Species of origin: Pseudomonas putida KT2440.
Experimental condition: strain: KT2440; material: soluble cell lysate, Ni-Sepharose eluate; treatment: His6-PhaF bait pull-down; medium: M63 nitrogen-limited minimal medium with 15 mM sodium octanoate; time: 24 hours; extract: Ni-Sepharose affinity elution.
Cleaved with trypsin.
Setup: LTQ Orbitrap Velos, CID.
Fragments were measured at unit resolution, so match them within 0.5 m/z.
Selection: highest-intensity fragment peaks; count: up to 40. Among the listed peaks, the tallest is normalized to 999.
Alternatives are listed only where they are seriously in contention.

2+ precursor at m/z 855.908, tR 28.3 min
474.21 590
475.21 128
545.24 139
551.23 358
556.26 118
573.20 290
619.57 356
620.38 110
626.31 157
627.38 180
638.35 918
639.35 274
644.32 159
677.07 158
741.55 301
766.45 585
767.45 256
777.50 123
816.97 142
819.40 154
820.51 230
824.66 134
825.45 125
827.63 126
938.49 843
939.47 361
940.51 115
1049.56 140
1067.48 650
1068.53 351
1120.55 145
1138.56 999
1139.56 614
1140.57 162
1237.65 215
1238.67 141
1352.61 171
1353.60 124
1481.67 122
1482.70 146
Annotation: 474.21 b4, 475.21 b4 iso1, 545.24 a5, 551.23 y5, 556.26 b5-NH3, 573.20 b5, 619.57 y12++, 626.31 b6-H2O, 638.35 y6, 639.35 y6 iso1, 644.32 b6, 677.07 y13++, 741.55 y14++, 766.45 y7, 767.45 y7 iso1, 819.40 y8-H2O, 820.51 y8-NH3, 938.49 y9, 939.47 y9 iso1, 1049.56 y10-H2O, 1067.48 y10, 1068.53 y10 iso1, 1120.55 y11-H2O, 1138.56 y11, 1139.56 y11 iso1, 1237.65 y12, 1238.67 y12 iso1, 1352.61 y13, 1353.60 y13 iso1, 1481.67 y14
Possible peptides:
1. [+57.0215]-TAEDVAETAKSSTTSR	70%
2. other	30%